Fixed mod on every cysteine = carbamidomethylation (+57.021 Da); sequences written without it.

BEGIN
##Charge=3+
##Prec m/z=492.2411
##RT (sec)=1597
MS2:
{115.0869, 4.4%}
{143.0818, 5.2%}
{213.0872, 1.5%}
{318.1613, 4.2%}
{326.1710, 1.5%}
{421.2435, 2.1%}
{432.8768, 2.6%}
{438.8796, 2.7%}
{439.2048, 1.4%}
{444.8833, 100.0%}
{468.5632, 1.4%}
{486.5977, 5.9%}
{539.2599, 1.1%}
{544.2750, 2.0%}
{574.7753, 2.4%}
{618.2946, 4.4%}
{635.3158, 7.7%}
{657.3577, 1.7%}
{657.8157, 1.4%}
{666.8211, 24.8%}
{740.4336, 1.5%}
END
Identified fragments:
mz,ion
539.2599,y9²⁺
574.7753,y10²⁺
618.2946,y11²⁺
666.8211,y12²⁺
444.8833,y12³⁺
468.5632,y13³⁺
143.0818,b2
657.8157,y12-H2O²⁺
115.0869,a2
ID: AAPSAGSWSTFQHK (0.90)
Mods: none | Molecular formula: C66H95N19O20 | Monoisotopic mass: 1473.7001 Da | Mass error: +0.9 ppm | Explained intensity: 81% | Cleavages seen: 5 of 13 | Precursor neutral mass: 1473.701 Da | Order taken from the database: G6-K14

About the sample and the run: Experimental condition: run type: standard. The fragmentation method was HCD. Material: synthetic peptides.